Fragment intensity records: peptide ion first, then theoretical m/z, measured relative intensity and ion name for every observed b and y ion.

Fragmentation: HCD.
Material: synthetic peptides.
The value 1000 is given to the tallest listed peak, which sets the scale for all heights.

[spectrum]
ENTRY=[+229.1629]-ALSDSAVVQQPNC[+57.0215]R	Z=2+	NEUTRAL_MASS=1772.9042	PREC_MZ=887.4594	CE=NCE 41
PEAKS
(175.119,300) (y1)
(301.207,1000) (b1)
(335.150,120) (y2)
(414.291,330) (b2)
(449.193,30) (y3)
(501.323,160) (b3)
(546.245,510) (y4)
(616.350,690) (b4)
(674.304,80) (y5)
(703.382,470) (b5)
(774.419,880) (b6)
(802.362,110) (y6)
(873.488,610) (b7)
(901.431,150) (y7)
(972.556,200) (b8)
(1000.499,70) (y8)
(1071.536,90) (y9)
(1100.615,70) (b9)
(1158.568,500) (y10)
(1228.673,20) (b10)
(1273.595,60) (y11)
(1360.627,130) (y12)
(1473.711,80) (y13)

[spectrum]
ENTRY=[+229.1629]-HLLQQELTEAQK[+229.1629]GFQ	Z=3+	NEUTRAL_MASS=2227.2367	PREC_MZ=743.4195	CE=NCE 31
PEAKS
(147.076,410) (y1)
(361.232,160) (b4^2+)
(367.229,130) (b1)
(425.261,350) (b5^2+)
(480.313,190) (b2)
(489.782,1000) (b6^2+)
(546.324,230) (b7^2+)
(593.397,300) (b3)
(596.848,80) (b8^2+)
(661.369,130) (b9^2+)
(708.424,270) (y4)
(721.456,570) (b4)
(836.483,220) (y5)
(849.514,100) (b5)
(907.520,270) (y6)
(939.546,250) (b12^2+)
(978.557,170) (b6)
(1036.562,340) (y7)
(1041.591,70) (b14^2+)
(1091.641,80) (b7)
(1137.610,200) (y8)
(1250.694,70) (y9)

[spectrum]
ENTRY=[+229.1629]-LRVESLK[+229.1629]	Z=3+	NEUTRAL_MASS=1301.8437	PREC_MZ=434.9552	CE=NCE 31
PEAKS
(245.184,70) (y2^2+)
(250.181,310) (b2^2+)
(288.700,20) (y3^2+)
(299.716,30) (b3^2+)
(343.254,80) (b1)
(364.237,470) (b4^2+)
(376.276,1000) (y1)
(402.755,10) (y5^2+)
(407.753,160) (b5^2+)
(464.295,110) (b6^2+)
(480.806,40) (y6^2+)
(489.360,430) (y2)
(499.355,20) (b2)
(576.392,670) (y3)
(705.434,150) (y4)
(727.466,30) (b4)
(804.503,90) (y5)
(927.582,50) (b6)

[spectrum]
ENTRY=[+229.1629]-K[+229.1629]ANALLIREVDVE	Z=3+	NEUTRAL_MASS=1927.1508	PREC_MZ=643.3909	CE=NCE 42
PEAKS
(148.060,240) (y1)
(247.129,80) (y2)
(294.218,190) (b1^2+)
(329.736,120) (b2^2+)
(386.758,630) (b3^2+)
(422.276,570) (b4^2+)
(478.818,1000) (b5^2+)
(535.360,950) (b6^2+)
(587.428,60) (b1)
(591.902,210) (b7^2+)
(669.953,20) (b8^2+)
(734.474,20) (b9^2+)
(746.368,50) (y6)
(772.508,60) (b3)
(784.008,20) (b10^2+)
(841.522,90) (b11^2+)
(843.545,60) (b4)
(859.452,60) (y7)
(956.629,60) (b5)
(972.536,80) (y8)
(1069.713,40) (b6)
(1085.620,50) (y9)
(1156.657,50) (y10)
(1270.700,40) (y11)
(1341.737,60) (y12)

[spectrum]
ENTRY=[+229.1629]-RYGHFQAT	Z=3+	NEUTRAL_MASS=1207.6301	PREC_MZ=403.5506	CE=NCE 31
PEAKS
(120.066,320) (y1)
(191.103,50) (y2)
(302.148,20) (y5^2+)
(303.682,40) (b3^2+)
(372.211,1000) (b4^2+)
(445.745,520) (b5^2+)
(509.775,650) (b6^2+)
(545.293,40) (b7^2+)
(606.356,70) (b3)
(743.415,100) (b4)
(890.483,70) (b5)

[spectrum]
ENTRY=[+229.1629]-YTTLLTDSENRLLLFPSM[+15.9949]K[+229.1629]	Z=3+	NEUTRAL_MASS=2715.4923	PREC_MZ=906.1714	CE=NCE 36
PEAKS
(354.202,72) (y4^2+)
(376.276,391) (y1)
(393.234,609) (b1)
(427.736,43) (y5^2+)
(494.281,333) (b2)
(523.311,43) (y2)
(595.329,420) (b3)
(610.343,43) (y3)
(707.396,391) (y4)
(708.413,652) (b4)
(732.434,159) (y10^2+)
(762.399,275) (b11^2+)
(818.941,116) (b12^2+)
(821.497,594) (b5)
(840.471,435) (y12^2+)
(854.464,159) (y5)
(875.483,304) (b13^2+)
(897.985,58) (y13^2+)
(922.545,232) (b6)
(932.025,406) (b14^2+)
(948.509,58) (y14^2+)
(967.548,87) (y6)
(1005.051,87) (y15^2+)
(1005.559,522) (b15^2+)
(1037.572,1000) (b7)
(1054.085,43) (b16^2+)
(1061.593,29) (y16^2+)
(1080.632,275) (y7)
(1097.601,101) (b17^2+)
(1112.116,58) (y17^2+)
(1124.604,116) (b8)
(1162.640,116) (y18^2+)
(1171.119,58) (b18^2+)
(1253.646,246) (b9)
(1367.689,58) (b10)
(1523.790,29) (b11)
(1749.958,29) (b13)
(1863.042,29) (b14)

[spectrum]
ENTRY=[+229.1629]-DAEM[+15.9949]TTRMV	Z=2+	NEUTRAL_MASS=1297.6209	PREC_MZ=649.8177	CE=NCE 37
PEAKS
(118.086,37) (y1)
(249.127,333) (y2)
(345.197,852) (b1)
(405.228,185) (y3)
(416.234,370) (b2)
(506.276,629) (y4)
(525.758,333) (b7^2+)
(545.277,1000) (b3)
(607.323,296) (y5)
(692.312,185) (b4)
(754.359,74) (y6)
(793.360,148) (b5)
(894.408,37) (b6)
(954.438,111) (y8)

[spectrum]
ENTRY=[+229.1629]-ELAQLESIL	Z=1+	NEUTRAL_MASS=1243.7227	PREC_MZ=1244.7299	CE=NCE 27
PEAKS
(359.213,180) (b1)
(472.297,270) (b2)
(543.334,380) (b3)
(671.393,730) (b4)
(702.403,20) (y6)
(784.477,730) (b5)
(886.524,10) (y8)
(913.519,1000) (b6)
(1000.551,860) (b7)
(1113.635,960) (b8)

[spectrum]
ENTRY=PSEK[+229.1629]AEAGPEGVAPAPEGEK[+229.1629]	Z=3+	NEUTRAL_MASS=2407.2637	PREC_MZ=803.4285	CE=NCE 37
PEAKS
(336.200,50) (b4^2+)
(371.718,50) (b5^2+)
(376.276,350) (y1)
(394.721,660) (y5^2+)
(430.240,70) (y6^2+)
(436.240,40) (b6^2+)
(478.766,80) (y7^2+)
(500.269,80) (b8^2+)
(505.318,60) (y2)
(548.795,50) (b9^2+)
(562.340,550) (y3)
(613.317,70) (b10^2+)
(641.827,490) (b11^2+)
(671.393,120) (b4)
(691.382,290) (y4)
(726.880,50) (b13^2+)
(742.430,140) (b5)
(788.435,1000) (y5)
(859.472,250) (y6)
(871.472,240) (b6)
(942.509,240) (b7)
(956.525,740) (y7)
(999.531,200) (b8)
(1027.562,190) (y8)
(1282.648,60) (b11)
(1381.716,60) (b12)
(1452.753,80) (b13)

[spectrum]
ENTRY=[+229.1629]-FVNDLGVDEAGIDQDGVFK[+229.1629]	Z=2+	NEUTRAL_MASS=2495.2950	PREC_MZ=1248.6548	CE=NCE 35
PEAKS
(376.276,380) (y1)
(377.239,390) (b1)
(476.307,270) (b2)
(523.344,450) (y2)
(590.350,160) (b3)
(622.413,60) (y3)
(679.434,870) (y4)
(704.370,50) (y11^2+)
(705.377,1000) (b4)
(794.461,120) (y5)
(818.461,270) (b5)
(875.482,280) (b6)
(922.520,370) (y6)
(974.551,220) (b7)
(1037.547,220) (y7)
(1089.578,440) (b8)
(1150.631,60) (y8)
(1207.652,180) (y9)
(1218.620,210) (b9)
(1278.689,150) (y10)
(1289.657,140) (b10)
(1346.679,120) (b11)
(1407.732,190) (y11)
(1459.763,80) (b12)
(1522.759,130) (y12)
(1574.790,170) (b13)
(1621.827,30) (y13)
(1678.849,120) (y14)
(1702.849,20) (b14)
(1791.933,110) (y15)
(1817.875,110) (b15)
(1874.897,20) (b16)
(1906.960,20) (y16)
(1973.965,30) (b17)

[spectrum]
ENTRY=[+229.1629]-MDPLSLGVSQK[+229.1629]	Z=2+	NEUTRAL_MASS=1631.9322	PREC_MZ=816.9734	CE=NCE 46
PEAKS
(361.211,310) (b1)
(376.276,190) (y1)
(476.238,1000) (b2)
(504.334,70) (y2)
(573.290,100) (b3)
(591.366,150) (y3)
(686.374,90) (b4)
(690.435,20) (y4)
(747.456,60) (y5)
(773.406,80) (b5)
(860.540,20) (y6)
(886.491,20) (b6)
(943.512,50) (b7)
(947.572,20) (y7)

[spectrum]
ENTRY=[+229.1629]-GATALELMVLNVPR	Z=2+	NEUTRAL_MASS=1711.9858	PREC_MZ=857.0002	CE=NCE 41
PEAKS
(175.119,200) (y1)
(272.172,440) (y2)
(287.192,260) (b1)
(358.229,260) (b2)
(371.240,100) (y3)
(459.276,290) (b3)
(485.283,100) (y4)
(530.314,420) (b4)
(598.367,90) (y5)
(643.398,310) (b5)
(697.436,60) (y6)
(772.440,1000) (b6)
(828.476,90) (y7)
(885.524,690) (b7)
(941.560,220) (y8)
(1016.565,390) (b8)
(1070.603,130) (y9)
(1115.633,170) (b9)
(1183.687,110) (y10)
(1228.717,40) (b10)
(1254.724,100) (y11)
(1342.760,40) (b11)
(1355.771,80) (y12)
(1426.809,40) (y13)
(1538.881,50) (b13)

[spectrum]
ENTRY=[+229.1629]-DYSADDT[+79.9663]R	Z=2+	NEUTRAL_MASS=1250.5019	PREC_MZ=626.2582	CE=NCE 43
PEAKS
(175.119,970) (y1)
(345.197,1000) (b1)
(508.260,370) (b2)
(595.292,470) (b3)
(666.330,350) (b4)
(781.357,810) (b5)
(896.383,430) (b6)

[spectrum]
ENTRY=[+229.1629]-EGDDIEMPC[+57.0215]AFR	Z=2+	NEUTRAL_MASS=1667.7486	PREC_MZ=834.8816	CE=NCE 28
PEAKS
(175.119,330) (y1)
(322.187,60) (y2)
(359.213,610) (b1)
(416.234,80) (b2)
(531.261,840) (b3)
(646.288,1000) (b4)
(650.308,330) (y5)
(759.372,200) (b5)
(781.348,530) (y6)
(888.415,620) (b6)
(910.391,170) (y7)
(1019.455,710) (b7)
(1023.475,840) (y8)
(1138.502,540) (y9)
(1253.529,90) (y10)
(1276.539,60) (b9)
(1347.576,70) (b10)
(1494.644,170) (b11)